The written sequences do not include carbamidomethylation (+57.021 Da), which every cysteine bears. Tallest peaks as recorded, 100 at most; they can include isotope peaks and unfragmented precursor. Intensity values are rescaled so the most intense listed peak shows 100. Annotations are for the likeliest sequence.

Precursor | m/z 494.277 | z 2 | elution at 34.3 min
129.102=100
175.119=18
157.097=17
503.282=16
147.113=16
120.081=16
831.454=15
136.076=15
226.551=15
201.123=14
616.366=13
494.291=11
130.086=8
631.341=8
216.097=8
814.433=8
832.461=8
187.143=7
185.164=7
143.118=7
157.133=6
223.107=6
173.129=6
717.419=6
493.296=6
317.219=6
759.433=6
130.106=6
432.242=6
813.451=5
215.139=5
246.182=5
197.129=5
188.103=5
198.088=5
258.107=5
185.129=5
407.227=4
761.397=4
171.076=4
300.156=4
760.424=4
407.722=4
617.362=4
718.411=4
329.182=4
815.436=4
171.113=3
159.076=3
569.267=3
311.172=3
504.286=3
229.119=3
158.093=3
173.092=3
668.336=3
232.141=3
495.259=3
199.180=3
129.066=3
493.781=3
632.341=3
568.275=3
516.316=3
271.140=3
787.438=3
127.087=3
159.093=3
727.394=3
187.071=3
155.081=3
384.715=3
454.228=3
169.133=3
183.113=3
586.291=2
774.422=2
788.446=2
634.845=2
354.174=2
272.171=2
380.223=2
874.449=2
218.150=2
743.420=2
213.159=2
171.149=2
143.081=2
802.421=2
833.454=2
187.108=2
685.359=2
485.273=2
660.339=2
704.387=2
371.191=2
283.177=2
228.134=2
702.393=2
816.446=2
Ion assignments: 147.113 y1; 246.182 y2; 317.219 y3; 432.242 y4; 503.282 y5; 616.366 y6; 717.419 y7; 831.454 y8; 157.097 b2; 271.140 b3; 485.273 b5; 130.086 y1-NH3; 813.451 y8-H2O; 814.433 y8-NH3; 407.227 y8-H2O++; 407.722 y8-NH3++; 354.174 b4-H2O; 129.102 a2; 143.118 AV-CO internal; 157.133 LA-CO internal; 159.076 AD-CO internal; 171.113 AV internal; 185.129 LA internal; 187.071 AD internal; 187.143 TL-CO internal; 188.103 NT-CO internal; 197.129 TL-H2O internal; 198.088 NT-H2O internal; 215.139 TL internal; 216.097 NT internal; 258.107 ADA internal; 300.156 LAD internal; 311.172 NTL-H2O internal; 329.182 NTL internal; 371.191 LADA internal; 130.106 a2 iso1; 504.286 y5 iso1; 815.436 y8-NH3 iso1; 816.446 y8-NH3 iso2; 832.461 y8 iso1
Putative peptide: GVNTLADAVK, 0.99
Formula: C42H74N12O15
Calculated mass: 986.5397 Da
Matched intensity: 57%
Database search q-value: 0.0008
Order not fixed by the main ion series: G1-V2

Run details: Proteolysis: trypsin. What were the spectra measured on? Orbitrap Exploris 480.